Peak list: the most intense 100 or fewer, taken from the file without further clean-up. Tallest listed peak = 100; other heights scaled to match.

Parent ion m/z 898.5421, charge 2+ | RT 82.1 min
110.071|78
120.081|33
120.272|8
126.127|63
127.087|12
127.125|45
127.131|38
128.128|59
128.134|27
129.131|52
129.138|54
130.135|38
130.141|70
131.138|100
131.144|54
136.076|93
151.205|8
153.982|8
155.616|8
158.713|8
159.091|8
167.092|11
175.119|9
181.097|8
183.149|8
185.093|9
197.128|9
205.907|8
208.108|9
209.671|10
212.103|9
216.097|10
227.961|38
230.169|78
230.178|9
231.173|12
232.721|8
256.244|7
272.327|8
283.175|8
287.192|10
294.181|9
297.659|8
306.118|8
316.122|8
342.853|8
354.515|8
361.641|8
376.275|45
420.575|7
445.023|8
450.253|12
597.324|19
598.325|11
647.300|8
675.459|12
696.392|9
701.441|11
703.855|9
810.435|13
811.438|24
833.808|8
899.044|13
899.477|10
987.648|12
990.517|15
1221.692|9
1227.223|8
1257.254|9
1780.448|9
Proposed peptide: (tmt)-GYFVNPTIVLSK(tmt) 99%
Theoretical neutral mass: 1795.0650 Da
Cleavages seen: 7 of 11
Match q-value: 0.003
Protein: Multifunctional fusion protein (P5CDh1, Q8T3P0)
Location: 436-447
Protein's organism: Drosophila melanogaster
Residues whose order the peaks leave open: P6-I8, V9-S11
Fragment ions: 120.08 [F immonium]; 126.13 [reporter]; 127.13 [reporter]; 127.13 [reporter]; 128.13 [reporter]; 128.13 [reporter]; 129.13 [reporter]; 129.14 [reporter]; 130.14 [reporter]; 130.14 [reporter]; 131.14 [reporter]; 131.14 [reporter]; 136.08 [Y immonium]; 230.17 [tag ion]; 231.17 [tag ion 13C]; 287.19 [b1+]; 376.28 [y1+]; 450.25 [b2+]; 597.32 [b3+]; 598.33 [b3+ 13C]; 675.46 [y4+]; 696.39 [b4+]; 810.44 [b5+]; 990.52 [b7-H2O+]

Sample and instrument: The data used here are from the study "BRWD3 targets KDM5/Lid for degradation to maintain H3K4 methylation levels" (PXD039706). Organism: Drosophila melanogaster. Experimental condition: material: embryos; time: 18-24 h after egg laying; extract: anti-HA immunoprecipitation; mixed conditions: BRWD3-HA IP and Oregon-R control IP, 3 replicates each. The protease used was trypsin. MS instrument: Orbitrap Fusion | fragmentation: HCD.